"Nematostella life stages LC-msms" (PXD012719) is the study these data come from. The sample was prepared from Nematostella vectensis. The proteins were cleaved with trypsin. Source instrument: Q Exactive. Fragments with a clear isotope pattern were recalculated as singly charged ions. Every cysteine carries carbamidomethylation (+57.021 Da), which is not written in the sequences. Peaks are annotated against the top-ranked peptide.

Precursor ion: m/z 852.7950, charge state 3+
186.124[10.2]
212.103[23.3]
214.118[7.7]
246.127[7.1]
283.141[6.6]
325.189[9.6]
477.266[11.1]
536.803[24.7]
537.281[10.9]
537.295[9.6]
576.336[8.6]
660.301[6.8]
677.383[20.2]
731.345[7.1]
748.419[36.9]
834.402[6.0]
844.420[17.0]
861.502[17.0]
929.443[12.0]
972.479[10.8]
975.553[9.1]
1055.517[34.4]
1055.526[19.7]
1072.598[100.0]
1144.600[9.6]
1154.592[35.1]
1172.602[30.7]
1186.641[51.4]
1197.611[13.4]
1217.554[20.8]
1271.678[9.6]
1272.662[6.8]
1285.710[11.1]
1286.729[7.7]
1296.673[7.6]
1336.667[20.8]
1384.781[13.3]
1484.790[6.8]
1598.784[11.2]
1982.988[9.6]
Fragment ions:
1072.60 y(10)
1186.64 y(11)
748.42 y(7)
1154.59 b(10)-H2O
1055.52 b(9)-H2O
1172.60 b(10)
536.80 y(10)²⁺
212.10 int. NP
677.38 y(6)
844.42 b(7)
861.50 y(8)
1384.78 y(13)
1285.71 y(12)
477.27 y(4)
972.48 b(8)
186.12 int. VN-CO
325.19 int. PNI
1144.60 a(10)
1271.68 b(11)
975.55 y(9)
576.34 y(5)
214.12 int. VN
731.35 b(6)
1484.79 b(13)
ID: ALKEECIQTVVVNPNIATVQTTK
Confidence in the match: 99%
Other candidates: none in contention
Modified residues: only the fixed ones; Mass error: +0.1 ppm; Explained intensity: 74%; Bond coverage: 13 of 22; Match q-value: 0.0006; Measured neutral mass: 2555.363 Da